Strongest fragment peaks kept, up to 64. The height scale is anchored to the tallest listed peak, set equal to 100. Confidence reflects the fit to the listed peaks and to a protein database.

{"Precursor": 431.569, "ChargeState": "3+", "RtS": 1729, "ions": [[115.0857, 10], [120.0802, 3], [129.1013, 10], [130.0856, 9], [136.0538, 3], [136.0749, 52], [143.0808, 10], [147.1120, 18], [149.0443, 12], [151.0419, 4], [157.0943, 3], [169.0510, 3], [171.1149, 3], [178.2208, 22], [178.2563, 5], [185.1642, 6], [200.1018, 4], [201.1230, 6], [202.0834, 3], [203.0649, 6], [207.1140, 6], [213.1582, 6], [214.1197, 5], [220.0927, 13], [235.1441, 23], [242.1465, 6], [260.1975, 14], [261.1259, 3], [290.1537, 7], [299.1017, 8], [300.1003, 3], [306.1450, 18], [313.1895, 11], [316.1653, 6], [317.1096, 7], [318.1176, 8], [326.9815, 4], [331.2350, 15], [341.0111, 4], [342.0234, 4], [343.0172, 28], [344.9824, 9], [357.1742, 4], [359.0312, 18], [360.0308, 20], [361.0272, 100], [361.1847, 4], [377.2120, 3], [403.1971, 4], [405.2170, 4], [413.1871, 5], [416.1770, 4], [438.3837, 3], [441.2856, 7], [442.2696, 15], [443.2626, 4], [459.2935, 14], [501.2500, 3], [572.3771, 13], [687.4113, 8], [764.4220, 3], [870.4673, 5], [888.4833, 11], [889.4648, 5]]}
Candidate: AAYVGGSDLQALK (secure, 99%)
PTMs: none
Molecular formula: C57H93N15O19
Bonds covered: 9 of 12
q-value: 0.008
Neutral mass: 1291.685 Da
Order not fixed by the main ion series: G5-S7
Fragment annotation: a(2) (115.0857) | y(1)-H2O (129.1013) | y(1)-NH3 (130.0856) | imm Y (136.0749) | b(2) (143.0808) | y(1) (147.1120) | int GGS (202.0834) | int VGG (214.1197) | y(2) (260.1975) | b(3) (306.1450) | int LQA (313.1895) | int GGSD (317.1096) | y(3) (331.2350) | b(4) (405.2170) | y(4)-H2O (441.2856) | y(4)-NH3 (442.2696) | y(4) (459.2935) | b(6)-H2O (501.2500) | y(5) (572.3771) | y(6) (687.4113) | y(9)-H2O (870.4673) | y(9) (888.4833)

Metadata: The sample material stems from Pyropia haitanensis. Conditions of this sample: material: thalli; treatment: desiccation to 5% relative water content. Digestion of the proteins employed trypsin. Fragmentation was carried out by HCD, with Orbitrap Fusion Lumos as the instrument.